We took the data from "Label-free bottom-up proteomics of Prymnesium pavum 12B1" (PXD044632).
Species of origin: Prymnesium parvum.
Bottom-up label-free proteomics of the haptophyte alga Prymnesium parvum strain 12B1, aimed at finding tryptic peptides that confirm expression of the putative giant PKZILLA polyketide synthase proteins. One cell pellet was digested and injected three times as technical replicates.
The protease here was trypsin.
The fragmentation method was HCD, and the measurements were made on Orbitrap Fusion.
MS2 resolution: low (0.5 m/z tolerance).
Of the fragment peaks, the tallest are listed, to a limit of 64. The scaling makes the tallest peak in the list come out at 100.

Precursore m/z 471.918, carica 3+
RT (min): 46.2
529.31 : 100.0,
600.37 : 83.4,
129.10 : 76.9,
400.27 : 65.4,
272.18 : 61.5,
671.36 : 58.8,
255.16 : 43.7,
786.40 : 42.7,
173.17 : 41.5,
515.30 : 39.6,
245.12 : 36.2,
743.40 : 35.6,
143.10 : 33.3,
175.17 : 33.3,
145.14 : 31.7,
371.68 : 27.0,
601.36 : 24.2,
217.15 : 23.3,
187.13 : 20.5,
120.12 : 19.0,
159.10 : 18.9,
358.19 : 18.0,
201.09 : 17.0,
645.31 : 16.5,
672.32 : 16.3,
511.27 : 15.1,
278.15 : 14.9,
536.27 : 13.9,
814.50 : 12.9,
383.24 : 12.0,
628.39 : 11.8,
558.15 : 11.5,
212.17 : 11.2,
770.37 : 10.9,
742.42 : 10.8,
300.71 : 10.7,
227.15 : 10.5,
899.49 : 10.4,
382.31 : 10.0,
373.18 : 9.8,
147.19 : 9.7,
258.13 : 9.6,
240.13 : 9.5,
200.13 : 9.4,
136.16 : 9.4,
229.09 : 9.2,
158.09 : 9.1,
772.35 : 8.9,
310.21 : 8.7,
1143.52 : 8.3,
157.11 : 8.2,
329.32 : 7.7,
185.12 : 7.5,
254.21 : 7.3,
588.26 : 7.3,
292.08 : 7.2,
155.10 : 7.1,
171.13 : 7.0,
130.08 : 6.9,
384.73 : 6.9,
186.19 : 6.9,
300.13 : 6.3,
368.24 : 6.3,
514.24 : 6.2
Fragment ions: 175.17: y1 +R | 272.18: y2 +P | 400.27: y3 +Q | 529.31: y4 +E | 600.37: y5 +A | 300.71: y5 2+ | 671.36: y6 +A | 786.40: y7 +D | 899.49: y8 +L | 1143.52: y10 +PF | 143.10: b2 +AA | 136.16: b3 2+ +K | 368.24: b4 +P | 515.30: b5 +F | 258.13: b5 2+ | 628.39: b6 +L | 743.40: b7 +D | 814.50: b8 +A | 157.11: y1-H2O | 158.09: y1-NH3 | 255.16: y2-NH3 | 382.31: y3-H2O | 383.24: y3-NH3 | 511.27: y4-H2O | 384.73: y7-H2O 2+ | 120.12: immonium F | 601.36: y5 isotope | 672.32: y6 isotope
Proposed peptides:
1) AAKPFLDAAEQPR, 0.99
Modifications: none; Molecular formula: C63H100N18O19; Bond coverage: 11 of 12; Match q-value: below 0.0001; Protein: phosphoribosylformylglycinamidine synthase (AB1Y20_008975, A0AB34K323); Protein positions: 1163-1175; Taxon: Prymnesium parvum; Observed mass: 1412.732 Da